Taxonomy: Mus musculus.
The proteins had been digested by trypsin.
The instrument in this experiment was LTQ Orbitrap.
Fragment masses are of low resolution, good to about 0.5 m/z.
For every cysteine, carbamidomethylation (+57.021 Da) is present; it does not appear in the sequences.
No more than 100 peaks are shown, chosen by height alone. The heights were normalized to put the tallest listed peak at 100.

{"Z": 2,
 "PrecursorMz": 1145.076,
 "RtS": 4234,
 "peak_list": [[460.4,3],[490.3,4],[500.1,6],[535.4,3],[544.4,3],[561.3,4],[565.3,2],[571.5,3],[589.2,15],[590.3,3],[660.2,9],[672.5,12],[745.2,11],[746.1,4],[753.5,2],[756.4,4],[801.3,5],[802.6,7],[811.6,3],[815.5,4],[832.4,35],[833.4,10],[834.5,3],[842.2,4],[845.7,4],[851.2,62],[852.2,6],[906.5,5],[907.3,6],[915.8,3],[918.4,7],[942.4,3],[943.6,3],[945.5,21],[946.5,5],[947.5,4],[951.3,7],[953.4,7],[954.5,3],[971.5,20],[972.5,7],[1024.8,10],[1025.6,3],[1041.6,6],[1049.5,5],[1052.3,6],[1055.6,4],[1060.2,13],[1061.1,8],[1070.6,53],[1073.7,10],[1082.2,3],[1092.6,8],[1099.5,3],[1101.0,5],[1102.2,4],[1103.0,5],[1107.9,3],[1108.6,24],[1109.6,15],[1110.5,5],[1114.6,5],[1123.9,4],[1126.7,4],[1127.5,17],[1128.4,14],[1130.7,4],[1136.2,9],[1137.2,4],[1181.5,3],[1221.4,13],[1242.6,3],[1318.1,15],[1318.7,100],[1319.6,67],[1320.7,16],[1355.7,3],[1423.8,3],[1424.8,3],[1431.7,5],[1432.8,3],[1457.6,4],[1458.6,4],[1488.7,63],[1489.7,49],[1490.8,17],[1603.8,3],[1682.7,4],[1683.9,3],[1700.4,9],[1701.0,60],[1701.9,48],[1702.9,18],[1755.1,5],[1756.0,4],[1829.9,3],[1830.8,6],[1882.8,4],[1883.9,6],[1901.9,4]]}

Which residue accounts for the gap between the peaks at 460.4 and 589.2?
The spacing of 128.8 matches glutamate (E), whose residue mass is 129.0.

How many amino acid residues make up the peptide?
Residue count: 20.

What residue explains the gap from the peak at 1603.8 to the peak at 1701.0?
They sit 97.2 apart, and that matches proline (P) (residue mass 97.1).

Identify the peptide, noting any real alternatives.
AVAFAEPDGLPIYICHQEPR[Label:13C(6)] (prob. 99%)

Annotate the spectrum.
535.4 [y4] | 672.5 [y5] | 832.4 [y6] | 945.5 [y7] | 1108.6 [y8] | 1221.4 [y9] | 1318.7 [y10] | 660.2 [y10++] | 1431.7 [y11] | 1488.7 [y12] | 745.2 [y12++] | 1603.8 [y13] | 1701.0 [y14] | 851.2 [y14++] | 1829.9 [y15] | 1024.8 [y17++] | 1060.2 [y18++] | 460.4 [b5] | 589.2 [b6] | 801.3 [b8] | 971.5 [b10] | 1181.5 [b12] | 815.5 [y6-NH3] | 1883.9 [y16-NH3] | 571.5 [b6-H2O] | 953.4 [b10-H2O] | 561.3 [a6] | 1136.2 [prec-H2O++] | 590.3 [b6 isotope] | 833.4 [y6 isotope] | 946.5 [y7 isotope] | 954.5 [b10-H2O isotope] | 972.5 [b10 isotope] | 1109.6 [y8 isotope] | 1319.6 [y10 isotope] | 1432.8 [y11 isotope] | 1489.7 [y12 isotope] | 1701.9 [y14 isotope]

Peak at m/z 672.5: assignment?
It is y5 at m/z 672.5: the last 5 residues (HQEPR), charge 1+.

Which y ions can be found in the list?
y4, y5, y6, y7, y8, y9, y10, y11, y12, y13, y14, y15, y17 and y18.